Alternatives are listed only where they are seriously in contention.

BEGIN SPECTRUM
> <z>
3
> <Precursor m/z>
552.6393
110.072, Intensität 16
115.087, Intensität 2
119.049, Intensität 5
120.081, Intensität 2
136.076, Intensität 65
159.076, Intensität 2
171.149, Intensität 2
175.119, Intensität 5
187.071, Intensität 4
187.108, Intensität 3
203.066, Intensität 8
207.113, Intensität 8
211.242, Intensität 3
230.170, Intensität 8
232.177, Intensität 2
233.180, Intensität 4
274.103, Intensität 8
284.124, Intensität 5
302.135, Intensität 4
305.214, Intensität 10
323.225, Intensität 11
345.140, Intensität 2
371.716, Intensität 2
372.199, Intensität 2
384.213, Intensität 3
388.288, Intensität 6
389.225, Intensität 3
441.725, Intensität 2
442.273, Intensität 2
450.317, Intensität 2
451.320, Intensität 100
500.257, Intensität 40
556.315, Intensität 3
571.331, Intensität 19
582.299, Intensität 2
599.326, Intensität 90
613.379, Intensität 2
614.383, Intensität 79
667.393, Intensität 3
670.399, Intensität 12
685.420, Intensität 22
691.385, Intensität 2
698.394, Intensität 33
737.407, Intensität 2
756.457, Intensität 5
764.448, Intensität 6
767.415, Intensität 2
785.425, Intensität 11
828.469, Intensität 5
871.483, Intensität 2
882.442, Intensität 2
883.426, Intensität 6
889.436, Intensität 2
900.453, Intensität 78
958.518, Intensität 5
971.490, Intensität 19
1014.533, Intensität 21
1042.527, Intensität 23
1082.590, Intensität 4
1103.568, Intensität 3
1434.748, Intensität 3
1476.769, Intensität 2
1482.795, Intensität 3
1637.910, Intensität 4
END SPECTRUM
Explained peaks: 451.320 y1, 614.383 y2, 685.420 y3, 756.457 y4, 871.483 y5, 958.518 y6, 372.199 b3, 500.257 b4, 599.326 b5, 698.394 b6, 785.425 b7, 900.453 b8, 971.490 b9, 1042.527 b10, 582.299 b5-NH3, 767.415 b7-H2O, 384.213 b7-H2O++, 882.442 b8-H2O, 883.426 b8-NH3, 441.725 b8-H2O++, 571.331 a5, 670.399 a6, 1014.533 a10, 159.076 int(DA-CO), 187.071 int(DA), 187.108 int(VS), 203.066 int(SD), 274.103 int(SDA), 284.124 int(VSD-H2O), 302.135 int(VSD), 345.140 int(SDAA), 136.076 immonium Y, 305.214 tag ion
Peptide call: RNTQVVSDAAYK[TMTpro] 99%
Monoisotopic mass: 1654.8963 Da
Explained intensity: 84%
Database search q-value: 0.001
Protein: Nebulette isoform X1 (NEBL, A0A9F2NVJ8)
Location: 784-795
Taxon: Python bivittatus
Residues the ladder does not order: R1-T3

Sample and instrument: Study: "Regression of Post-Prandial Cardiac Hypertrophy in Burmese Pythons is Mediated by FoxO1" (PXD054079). The sample was sourced from Python bivittatus. Peptides were generated by digestion with trypsin. Instrument = Q Exactive HF-X. Note that fragments of known charge are reported as if singly charged.